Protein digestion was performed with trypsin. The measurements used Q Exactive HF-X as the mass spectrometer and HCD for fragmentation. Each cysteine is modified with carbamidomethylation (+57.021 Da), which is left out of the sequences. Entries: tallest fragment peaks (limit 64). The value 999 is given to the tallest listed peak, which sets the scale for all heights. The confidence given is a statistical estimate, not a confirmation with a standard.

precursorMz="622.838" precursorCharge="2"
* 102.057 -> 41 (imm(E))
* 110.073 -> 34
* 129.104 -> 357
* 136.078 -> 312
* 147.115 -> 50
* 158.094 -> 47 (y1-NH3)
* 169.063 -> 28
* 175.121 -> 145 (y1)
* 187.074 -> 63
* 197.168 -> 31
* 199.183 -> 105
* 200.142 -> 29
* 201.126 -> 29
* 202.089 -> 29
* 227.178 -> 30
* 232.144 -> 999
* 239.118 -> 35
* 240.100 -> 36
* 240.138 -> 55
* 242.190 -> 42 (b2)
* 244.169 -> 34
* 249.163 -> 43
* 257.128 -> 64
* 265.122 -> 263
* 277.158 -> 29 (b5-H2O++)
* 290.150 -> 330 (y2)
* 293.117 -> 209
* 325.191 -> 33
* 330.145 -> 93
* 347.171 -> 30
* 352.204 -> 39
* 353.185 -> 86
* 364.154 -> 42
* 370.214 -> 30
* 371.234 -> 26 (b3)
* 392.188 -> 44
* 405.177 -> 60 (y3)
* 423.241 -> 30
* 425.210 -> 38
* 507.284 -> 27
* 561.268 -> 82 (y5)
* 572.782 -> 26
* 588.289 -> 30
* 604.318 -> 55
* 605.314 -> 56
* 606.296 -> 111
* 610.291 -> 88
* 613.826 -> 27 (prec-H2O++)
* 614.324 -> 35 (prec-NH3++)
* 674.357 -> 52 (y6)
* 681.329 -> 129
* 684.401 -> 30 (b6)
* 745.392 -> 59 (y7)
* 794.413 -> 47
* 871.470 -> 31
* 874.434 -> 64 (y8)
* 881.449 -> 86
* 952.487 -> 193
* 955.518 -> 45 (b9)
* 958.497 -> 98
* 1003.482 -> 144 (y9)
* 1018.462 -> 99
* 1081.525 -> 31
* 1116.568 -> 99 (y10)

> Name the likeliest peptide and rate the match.
KLEEALGVN[Deamidated]DR
How sure: almost certain